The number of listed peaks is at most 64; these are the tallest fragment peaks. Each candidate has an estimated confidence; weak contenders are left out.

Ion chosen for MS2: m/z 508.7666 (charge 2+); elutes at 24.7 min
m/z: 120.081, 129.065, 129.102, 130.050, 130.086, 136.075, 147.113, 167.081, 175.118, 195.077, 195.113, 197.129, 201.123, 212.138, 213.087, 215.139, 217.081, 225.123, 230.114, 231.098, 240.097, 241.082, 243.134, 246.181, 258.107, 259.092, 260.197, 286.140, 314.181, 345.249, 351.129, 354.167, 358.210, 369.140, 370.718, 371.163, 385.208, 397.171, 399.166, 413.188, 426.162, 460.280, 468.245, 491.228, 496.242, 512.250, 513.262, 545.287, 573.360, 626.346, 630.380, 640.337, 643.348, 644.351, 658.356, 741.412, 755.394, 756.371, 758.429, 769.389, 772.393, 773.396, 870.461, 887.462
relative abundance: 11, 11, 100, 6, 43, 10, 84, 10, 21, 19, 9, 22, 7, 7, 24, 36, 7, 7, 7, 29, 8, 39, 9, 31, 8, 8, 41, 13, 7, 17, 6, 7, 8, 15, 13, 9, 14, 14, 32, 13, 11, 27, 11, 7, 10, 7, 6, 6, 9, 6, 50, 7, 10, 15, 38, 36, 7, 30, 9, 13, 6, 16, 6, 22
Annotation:
147.113,y1 +K
246.181,y2 +V
345.249,y3 +V
460.280,y4 +D
573.360,y5 +L
630.380,y6 +G
259.092,b2 +EE
129.102,y1-H2O
130.086,y1-NH3
741.412,y7-NH3
370.718,y7-H2O²⁺
870.461,y8-NH3
241.082,b2-H2O
369.140,b3-H2O
426.162,b4-H2O
231.098,a2
286.140,internal GLD
385.208,internal GLDV
Leading candidate: EEQGLDVVK - 99%
Mods: none; Formula: C43H73N11O17; Theoretical neutral mass: 1015.5186 Da; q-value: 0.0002

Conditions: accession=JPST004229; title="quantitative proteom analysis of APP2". This one is from Arabidopsis thaliana. Digest: trypsin. Which instrument and fragmentation? Orbitrap Exploris 480 and HCD.